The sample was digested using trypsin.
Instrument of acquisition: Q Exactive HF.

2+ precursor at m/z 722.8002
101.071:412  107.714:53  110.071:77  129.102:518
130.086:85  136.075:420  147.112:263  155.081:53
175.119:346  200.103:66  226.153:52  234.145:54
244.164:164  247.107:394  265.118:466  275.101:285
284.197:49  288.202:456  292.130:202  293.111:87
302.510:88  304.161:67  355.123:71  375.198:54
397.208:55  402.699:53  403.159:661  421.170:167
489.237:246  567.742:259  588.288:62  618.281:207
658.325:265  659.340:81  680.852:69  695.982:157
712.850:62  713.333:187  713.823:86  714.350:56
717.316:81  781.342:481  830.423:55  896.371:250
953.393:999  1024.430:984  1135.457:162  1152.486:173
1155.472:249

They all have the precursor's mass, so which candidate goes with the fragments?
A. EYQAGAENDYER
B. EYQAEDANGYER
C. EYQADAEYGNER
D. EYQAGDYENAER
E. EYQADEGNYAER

D, that is, EYQAGDYENAER. b and y ions with a match: 8 for A, 7 for B, 7 for C, 12 for D and 8 for E.

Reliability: firm, 99%
Labelled peaks: y1+ = 175.12; y2+ = 304.16; y3+ = 375.20; y4+ = 489.24; y5+ = 618.28; y6+ = 781.34; y7+ = 896.37; y8+ = 953.39; y9+ = 1024.43; y10+ = 1152.49; b2+ = 293.11; b3+ = 421.17; y10-NH3+ = 1135.46; y10-H2O++ = 567.74; b2-H2O+ = 275.10; b3-H2O+ = 403.16; a2+ = 265.12; QA internal = 200.10; YQ internal = 292.13; immonium Q = 101.07; immonium Y = 136.08